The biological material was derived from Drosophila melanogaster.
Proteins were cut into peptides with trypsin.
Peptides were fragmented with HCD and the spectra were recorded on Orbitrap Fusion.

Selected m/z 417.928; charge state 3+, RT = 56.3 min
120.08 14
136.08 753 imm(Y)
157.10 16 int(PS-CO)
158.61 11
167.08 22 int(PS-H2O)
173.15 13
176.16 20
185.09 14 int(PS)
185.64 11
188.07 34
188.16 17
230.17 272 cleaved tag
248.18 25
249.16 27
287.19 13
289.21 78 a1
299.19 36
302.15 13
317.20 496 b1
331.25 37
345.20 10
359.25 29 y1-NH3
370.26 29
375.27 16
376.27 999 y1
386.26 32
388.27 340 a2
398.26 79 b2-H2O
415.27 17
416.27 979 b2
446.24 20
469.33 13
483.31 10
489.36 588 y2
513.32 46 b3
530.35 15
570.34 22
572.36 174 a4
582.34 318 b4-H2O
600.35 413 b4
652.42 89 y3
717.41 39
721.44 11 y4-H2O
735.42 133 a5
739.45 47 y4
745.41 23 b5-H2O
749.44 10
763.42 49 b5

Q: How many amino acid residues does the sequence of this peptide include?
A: 7 amino acid residues.

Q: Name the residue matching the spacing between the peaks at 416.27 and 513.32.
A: The difference is 97.05, which corresponds to proline (P), residue mass 97.05.

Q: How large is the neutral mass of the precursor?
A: Applying (m/z − 1.00728) × 3 yields 1250.762 Da.

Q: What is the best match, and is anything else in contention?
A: (+229.16)-SVPSYLK(+229.16)
Assignment confidence: almost certain

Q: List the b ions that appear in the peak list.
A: b1, b2, b3, b4 and b5.